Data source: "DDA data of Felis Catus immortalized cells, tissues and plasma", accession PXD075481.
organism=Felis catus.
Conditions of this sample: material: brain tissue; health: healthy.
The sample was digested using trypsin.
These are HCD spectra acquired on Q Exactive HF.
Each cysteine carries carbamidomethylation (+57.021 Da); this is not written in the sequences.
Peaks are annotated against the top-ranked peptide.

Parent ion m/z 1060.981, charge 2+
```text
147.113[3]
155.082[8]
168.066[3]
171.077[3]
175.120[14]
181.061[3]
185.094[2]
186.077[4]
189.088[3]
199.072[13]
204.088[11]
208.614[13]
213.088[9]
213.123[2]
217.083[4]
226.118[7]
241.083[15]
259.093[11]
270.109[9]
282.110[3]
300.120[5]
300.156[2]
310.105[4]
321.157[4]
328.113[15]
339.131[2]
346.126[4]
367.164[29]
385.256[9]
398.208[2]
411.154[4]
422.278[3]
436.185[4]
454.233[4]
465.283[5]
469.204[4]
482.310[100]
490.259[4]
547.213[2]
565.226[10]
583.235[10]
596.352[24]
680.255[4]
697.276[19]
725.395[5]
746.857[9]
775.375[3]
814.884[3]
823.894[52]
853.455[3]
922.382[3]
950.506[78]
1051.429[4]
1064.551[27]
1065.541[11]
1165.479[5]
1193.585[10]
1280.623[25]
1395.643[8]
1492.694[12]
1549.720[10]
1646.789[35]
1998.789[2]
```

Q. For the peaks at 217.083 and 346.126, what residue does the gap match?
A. The distance between the peaks is 129.043, which fits the residue mass of glutamate (E), 129.043.

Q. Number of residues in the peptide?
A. It contains 19 residues.

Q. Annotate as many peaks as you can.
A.
175.120	y(1)
385.256	y(3)
482.310	y(4)
596.352	y(5)
725.395	y(6)
853.455	y(7)
950.506	y(8)
1064.551	y(9)
1193.585	y(10)
1280.623	y(11)
1395.643	y(12)
1492.694	y(13)
746.857	y(13)²⁺
1549.720	y(14)
775.375	y(14)²⁺
1646.789	y(15)
823.894	y(15)²⁺
217.083	b(2)
346.126	b(3)
465.283	y(4)-NH3
814.884	y(15)-H2O²⁺
199.072	b(2)-H2O
328.113	b(3)-H2O
189.088	a(2)
155.082	int(PG)
185.094	int(PD-CO)
213.088	int(PD)
226.118	int(PQ)
241.083	int(EE-H2O)
259.093	int(EE)
270.109	int(GPD)
282.110	int(PDS-H2O)
300.120	int(PDS)
367.164	int(PGPD)
469.204	int(ENPQ)
583.235	int(PGPDSE)

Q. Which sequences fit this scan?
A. ESEEPGPDSENPQENPPLR [0.99]

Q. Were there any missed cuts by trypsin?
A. None.